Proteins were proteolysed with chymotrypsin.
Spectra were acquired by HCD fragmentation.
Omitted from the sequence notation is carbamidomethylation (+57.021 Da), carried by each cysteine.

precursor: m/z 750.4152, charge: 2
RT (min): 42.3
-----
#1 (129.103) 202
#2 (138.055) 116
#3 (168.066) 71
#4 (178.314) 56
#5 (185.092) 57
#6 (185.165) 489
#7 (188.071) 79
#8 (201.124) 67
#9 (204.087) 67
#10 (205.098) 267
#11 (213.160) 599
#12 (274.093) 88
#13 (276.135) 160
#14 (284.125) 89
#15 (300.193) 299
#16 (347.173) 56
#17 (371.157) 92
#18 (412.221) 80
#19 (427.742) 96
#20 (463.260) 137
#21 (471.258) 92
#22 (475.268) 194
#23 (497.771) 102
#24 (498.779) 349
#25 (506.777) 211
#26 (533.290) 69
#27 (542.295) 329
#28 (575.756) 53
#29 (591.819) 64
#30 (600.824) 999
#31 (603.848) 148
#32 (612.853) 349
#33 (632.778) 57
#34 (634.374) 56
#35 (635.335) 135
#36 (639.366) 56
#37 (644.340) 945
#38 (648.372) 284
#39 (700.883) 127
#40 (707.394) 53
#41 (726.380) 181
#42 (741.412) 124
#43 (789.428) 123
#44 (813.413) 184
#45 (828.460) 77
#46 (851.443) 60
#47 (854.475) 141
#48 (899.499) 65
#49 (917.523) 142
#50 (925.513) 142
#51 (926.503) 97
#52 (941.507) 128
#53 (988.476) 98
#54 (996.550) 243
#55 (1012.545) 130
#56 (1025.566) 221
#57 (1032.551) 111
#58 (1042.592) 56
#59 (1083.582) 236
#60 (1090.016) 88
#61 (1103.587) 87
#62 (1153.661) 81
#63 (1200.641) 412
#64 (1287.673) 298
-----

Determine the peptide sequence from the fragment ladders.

Precursor record: m/z 750.4152 | charge 2+ | neutral mass 1498.816 Da.

y series (read from the C-terminus; start 19.018, water plus a proton):
y1 205.098: +186.080 = W
y2 276.135: +71.037 = A
y3 347.173: +71.038 = A
y4 475.268: +128.095 = K
y 789.428: +314.160 = tentatively K + W, order unknown
y 917.523: +128.095 = K
y 1032.551: +115.028 = D
y 1103.587: +71.036 = A
y 1200.641: +97.054 = P
y 1287.673: +87.032 = S
Spacing between the final y ion and MH+: 212.15 = tentatively L/I + V, order unknown

b series, read from the N-terminus, starting from a proton (1.007):
b2 213.160: +212.153 = tentatively L/I + V, order unknown
b3 300.193: +87.033 = S
b 926.503: +626.310 = a gap of unknown composition
b 1025.566: +99.063 = V
b 1153.661: +128.095 = K
Last b ion to MH+ minus water: 328.15 = a gap of unknown composition

b 926.503 plus y 789.428 differs from the neutral mass plus two protons by 215.10 = tentatively N + T, or Q + S, order unknown

Partial sequence: (212.153 Da)SPADK(215.10 Da)VKAAW.

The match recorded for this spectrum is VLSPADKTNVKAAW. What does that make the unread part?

VL weighs 212.152, for the gap of 212.153.
TN weighs 215.091, for the gap of 215.10.
Calculated mass 1498.814 Da; observed 1498.816 Da.

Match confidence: 99%
Peak labels:
185.092 int SP
185.165 a2
201.124 int LS
205.098 y1
213.160 b2
276.135 y2
284.125 int PAD
300.193 b3
347.173 y3
371.157 int SPAD
412.221 int PADK
475.268 y4
591.819 y11-H2O(2+)
600.824 y11(2+)
603.848 b12-H2O(2+)
612.853 b12(2+)
635.335 y12-H2O(2+)
639.366 b13-H2O(2+)
644.340 y12(2+)
648.372 b13(2+)
700.883 y13(2+)
741.412 prec-H2O(2+)
789.428 y7
917.523 y8
926.503 b9
1025.566 b10
1032.551 y9
1103.587 y10
1153.661 b11
1200.641 y11
1287.673 y12